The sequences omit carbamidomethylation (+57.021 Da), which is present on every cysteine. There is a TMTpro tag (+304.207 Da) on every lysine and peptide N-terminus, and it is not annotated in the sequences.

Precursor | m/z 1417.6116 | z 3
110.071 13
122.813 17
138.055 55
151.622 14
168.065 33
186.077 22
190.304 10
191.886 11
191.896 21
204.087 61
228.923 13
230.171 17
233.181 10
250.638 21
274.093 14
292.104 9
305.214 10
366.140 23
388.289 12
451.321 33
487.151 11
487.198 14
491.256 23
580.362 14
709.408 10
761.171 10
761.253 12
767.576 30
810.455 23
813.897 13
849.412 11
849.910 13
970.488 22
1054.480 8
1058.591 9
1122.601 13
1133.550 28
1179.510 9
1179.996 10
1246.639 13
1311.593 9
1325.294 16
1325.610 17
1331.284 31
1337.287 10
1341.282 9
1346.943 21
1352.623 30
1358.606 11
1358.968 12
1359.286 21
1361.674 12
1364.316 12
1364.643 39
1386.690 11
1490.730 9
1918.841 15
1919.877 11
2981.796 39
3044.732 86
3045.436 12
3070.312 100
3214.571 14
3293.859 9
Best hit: M(+15.99)QSIARDS(+79.97)DEGS(+79.97)EEEFFDAHENLYCTEEK (60%); else M(+15.99)QS(+79.97)IARDS(+79.97)DEGSEEEFFDAHENLYCTEEK (15%); else M(+15.99)QS(+79.97)IARDSDEGS(+79.97)EEEFFDAHENLYCTEEK (10%)
Protein match: Membrane-associated phosphatidylinositol transfer protein 2 (Pitpnm2, Q6ZPQ6) | Precursor neutral mass: 4249.813 Da
Labelled peaks for the first candidate: 110.071 [immonium H]; 305.214 [cleaved tag]; 451.321 [y1]; 580.362 [y2]; 709.408 [y3]; 810.455 [y4]; 813.897 [y10++]; 849.412 [y11++]; 849.910 [y11++ isotope]; 970.488 [y5]; 1058.591 [b7-CH4SO]; 1122.601 [b7]; 1133.550 [y6]; 1246.639 [y7]

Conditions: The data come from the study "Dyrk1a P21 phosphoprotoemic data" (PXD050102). Species sampled: Mus musculus. Whole brains snap-frozen, trypsin-digested, fractionated by solid-phase extraction; phosphopeptides enriched by site-specific antibody immunoaffinity (protein A beads); LC-MS/MS on Orbitrap Fusion. Experimental condition: material: whole brain; time: postnatal day 21; extract: phosphopeptide immunoaffinity enrichment. Protease for the digest: trypsin. The mass spectrometer used was Orbitrap Fusion, with HCD as the fragmentation method.